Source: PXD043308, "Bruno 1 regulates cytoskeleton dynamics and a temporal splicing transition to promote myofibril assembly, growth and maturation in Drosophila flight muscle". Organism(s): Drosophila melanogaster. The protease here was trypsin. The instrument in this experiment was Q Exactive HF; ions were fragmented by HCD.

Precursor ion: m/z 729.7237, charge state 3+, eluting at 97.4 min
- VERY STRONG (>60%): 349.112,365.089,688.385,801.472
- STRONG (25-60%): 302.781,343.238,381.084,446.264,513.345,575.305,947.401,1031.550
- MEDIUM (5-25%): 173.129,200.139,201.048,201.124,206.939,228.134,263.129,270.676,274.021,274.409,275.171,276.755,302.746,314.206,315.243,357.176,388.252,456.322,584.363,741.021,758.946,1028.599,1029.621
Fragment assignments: {"446.264": "y4+", "575.305": "y5+", "688.385": "y6+", "801.472": "y7+", "1028.599": "y9+", "357.176": "b3+", "947.401": "b8+"}
Matches:
- QDLFQEEGVLNLILEAIDK - 0.90
Modifications: none
Formula: C98H159N23O33
Calculated monoisotopic mass: 2186.1471 Da
Cleavages seen: 7 of 18
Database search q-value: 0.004
Taxon: Drosophila melanogaster
Neutral mass: 2186.149 Da
Residues the ladder does not order: Q1-L3, F4-G8, V9-L10, N11-L12, A16-K19